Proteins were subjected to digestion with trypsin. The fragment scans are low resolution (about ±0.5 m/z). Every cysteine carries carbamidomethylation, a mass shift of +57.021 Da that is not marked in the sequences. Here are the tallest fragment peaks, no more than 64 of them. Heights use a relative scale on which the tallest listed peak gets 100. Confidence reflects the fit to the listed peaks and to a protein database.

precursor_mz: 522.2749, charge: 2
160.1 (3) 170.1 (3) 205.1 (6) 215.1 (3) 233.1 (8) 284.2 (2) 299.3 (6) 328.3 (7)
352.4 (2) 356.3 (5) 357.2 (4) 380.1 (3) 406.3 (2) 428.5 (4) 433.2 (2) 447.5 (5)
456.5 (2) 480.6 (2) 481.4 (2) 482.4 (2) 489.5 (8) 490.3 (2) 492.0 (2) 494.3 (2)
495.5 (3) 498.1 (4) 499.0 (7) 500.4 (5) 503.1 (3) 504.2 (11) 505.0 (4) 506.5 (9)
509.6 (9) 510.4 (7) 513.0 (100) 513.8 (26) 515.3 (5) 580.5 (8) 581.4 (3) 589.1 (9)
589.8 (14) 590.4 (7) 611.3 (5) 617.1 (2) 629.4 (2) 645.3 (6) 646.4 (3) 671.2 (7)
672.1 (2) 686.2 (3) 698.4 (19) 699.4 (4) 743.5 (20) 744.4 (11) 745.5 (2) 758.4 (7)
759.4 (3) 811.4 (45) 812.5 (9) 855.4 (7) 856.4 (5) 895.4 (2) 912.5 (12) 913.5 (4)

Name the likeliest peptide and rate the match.
MTLSTYSLK 99%

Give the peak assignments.
a(2) (205.1) | b(2)-H2O (215.1) | b(2) (233.1) | b(3)-H2O (328.3) | y(7)^2 (406.3) | b(4) (433.2) | prec-H2O^2 (513.0) | y(5) (611.3) | y(6) (698.4) | y(6) isotope (699.4) | y(7) (811.4) | y(7) isotope (812.5) | y(8) (912.5) | y(8) isotope (913.5)

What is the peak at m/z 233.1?
The ion at m/z 233.1 is b(2), corresponding to the first 2 residues (MT), charge 1+.